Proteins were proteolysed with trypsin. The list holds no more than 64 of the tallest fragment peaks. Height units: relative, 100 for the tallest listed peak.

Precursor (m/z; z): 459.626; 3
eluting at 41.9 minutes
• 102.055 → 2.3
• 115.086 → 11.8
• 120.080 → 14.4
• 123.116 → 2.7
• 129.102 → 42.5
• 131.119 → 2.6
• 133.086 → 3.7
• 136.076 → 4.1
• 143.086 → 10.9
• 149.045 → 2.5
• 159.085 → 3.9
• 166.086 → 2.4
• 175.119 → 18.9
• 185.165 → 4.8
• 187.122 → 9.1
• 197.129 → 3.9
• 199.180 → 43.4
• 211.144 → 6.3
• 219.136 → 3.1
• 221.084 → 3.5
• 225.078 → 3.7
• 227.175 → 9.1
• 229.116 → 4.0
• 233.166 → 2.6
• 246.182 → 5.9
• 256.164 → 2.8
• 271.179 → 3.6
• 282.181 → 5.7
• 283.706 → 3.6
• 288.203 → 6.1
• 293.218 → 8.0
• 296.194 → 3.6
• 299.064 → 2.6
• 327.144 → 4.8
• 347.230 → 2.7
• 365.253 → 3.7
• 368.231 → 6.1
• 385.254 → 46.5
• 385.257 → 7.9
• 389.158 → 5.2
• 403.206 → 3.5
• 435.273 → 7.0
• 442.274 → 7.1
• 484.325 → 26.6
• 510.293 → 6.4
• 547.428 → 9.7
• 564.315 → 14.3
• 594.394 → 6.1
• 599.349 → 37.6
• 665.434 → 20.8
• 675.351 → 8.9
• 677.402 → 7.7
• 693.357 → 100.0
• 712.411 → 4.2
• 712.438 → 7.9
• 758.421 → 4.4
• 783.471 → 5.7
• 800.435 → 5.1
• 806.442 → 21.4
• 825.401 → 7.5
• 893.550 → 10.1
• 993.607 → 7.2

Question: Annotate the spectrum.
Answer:
599.35: y5
484.33: y4
665.43: b7
175.12: y1
115.09: a2
893.55: b9
385.26: y3
712.44: y6
993.61: y9
510.29: PIALD internal
594.39: b6
288.20: y2
368.23: y3-NH3
282.18: PIA internal
783.47: y7
271.18: y2-NH3
256.16: b3

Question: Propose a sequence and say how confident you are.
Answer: AALKPIALDVPLR (0.99)

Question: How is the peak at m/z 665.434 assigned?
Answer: You are looking at b7 at m/z 665.434, which corresponds to the first 7 residues (AALKPIA), charge 1+.

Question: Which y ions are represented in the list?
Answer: y1, y2, y3, y4, y5, y6, y7 and y9.